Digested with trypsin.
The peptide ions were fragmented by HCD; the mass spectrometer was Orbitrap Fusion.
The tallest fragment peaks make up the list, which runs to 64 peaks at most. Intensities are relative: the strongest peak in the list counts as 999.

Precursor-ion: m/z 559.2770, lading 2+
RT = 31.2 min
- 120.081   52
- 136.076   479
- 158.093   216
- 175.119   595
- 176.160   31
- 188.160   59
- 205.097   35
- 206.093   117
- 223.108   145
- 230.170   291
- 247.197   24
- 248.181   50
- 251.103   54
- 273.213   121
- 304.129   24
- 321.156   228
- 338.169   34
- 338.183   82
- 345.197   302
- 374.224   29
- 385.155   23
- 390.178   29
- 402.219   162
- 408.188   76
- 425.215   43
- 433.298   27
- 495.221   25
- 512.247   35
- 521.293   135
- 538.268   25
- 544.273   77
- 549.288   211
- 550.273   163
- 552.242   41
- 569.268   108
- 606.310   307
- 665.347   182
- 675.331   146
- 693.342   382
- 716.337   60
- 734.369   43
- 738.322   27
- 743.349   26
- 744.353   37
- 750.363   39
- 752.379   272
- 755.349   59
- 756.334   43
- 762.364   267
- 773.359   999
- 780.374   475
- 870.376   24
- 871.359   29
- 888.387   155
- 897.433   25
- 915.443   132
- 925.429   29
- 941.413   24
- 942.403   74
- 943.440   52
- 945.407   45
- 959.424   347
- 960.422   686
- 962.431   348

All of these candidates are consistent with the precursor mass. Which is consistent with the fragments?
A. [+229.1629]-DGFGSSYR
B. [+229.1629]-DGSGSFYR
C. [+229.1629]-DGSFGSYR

Option A: [+229.1629]-DGFGSSYR.

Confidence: high, 99%
Explained peaks:
773.36  y7
175.12  y1
136.08  Y immonium
780.37  b6
693.34  b5
606.31  b4
345.20  b1
230.17  whole tag
752.38  a6
762.36  b6-H2O
321.16  y2-NH3
158.09  y1-NH3
549.29  b3
665.35  a5
550.27  precursor-H2O++
402.22  b2
675.33  b5-H2O
223.11  SY-CO internal
521.29  a3
915.44  a7
569.27  y5
338.18  y2
408.19  y3-NH3
716.34  y6
755.35  y7-H2O
251.10  SY internal
120.08  F immonium
943.44  b7
756.33  y7-NH3
425.22  y3
552.24  y5-NH3
512.25  y4
205.10  GF internal
374.22  a2
925.43  b7-H2O
495.22  y4-NH3